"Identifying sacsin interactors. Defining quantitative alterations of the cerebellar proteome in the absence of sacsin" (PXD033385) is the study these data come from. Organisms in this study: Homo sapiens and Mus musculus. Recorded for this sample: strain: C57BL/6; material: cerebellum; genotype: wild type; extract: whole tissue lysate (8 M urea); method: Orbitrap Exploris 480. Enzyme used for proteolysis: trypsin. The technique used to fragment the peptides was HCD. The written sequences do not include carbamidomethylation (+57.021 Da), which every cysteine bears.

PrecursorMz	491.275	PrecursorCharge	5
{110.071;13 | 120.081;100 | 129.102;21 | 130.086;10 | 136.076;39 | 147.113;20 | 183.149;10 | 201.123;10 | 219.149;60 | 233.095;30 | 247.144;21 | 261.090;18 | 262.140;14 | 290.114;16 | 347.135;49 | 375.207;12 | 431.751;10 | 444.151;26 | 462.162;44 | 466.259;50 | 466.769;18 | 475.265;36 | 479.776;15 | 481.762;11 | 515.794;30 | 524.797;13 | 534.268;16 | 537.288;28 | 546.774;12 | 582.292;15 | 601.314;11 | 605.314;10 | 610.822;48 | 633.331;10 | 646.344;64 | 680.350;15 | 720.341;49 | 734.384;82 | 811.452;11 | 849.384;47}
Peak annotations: 147.11 y1, 479.78 y7 2+, 537.29 y8 2+, 610.82 y9 2+, 646.34 y10 2+, 375.21 b7 2+, 431.75 b8 2+, 475.27 b9 2+, 524.80 b10 2+, 129.10 y1-H2O, 130.09 y1-NH3, 466.26 b9-H2O 2+, 515.79 b10-H2O 2+, 201.12 int(SL), 110.07 imm H, 120.08 imm F
Top candidate: SARPLHSLSVLAFDQERLERK - fairly high
Theoretical neutral mass: 2451.3346 Da | Explained intensity: 43% | Bonds covered: 9 of 20 | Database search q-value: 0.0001 | Measured neutral mass: 2451.339 Da | Residues whose order the peaks leave open: S1-S7, Q15-R20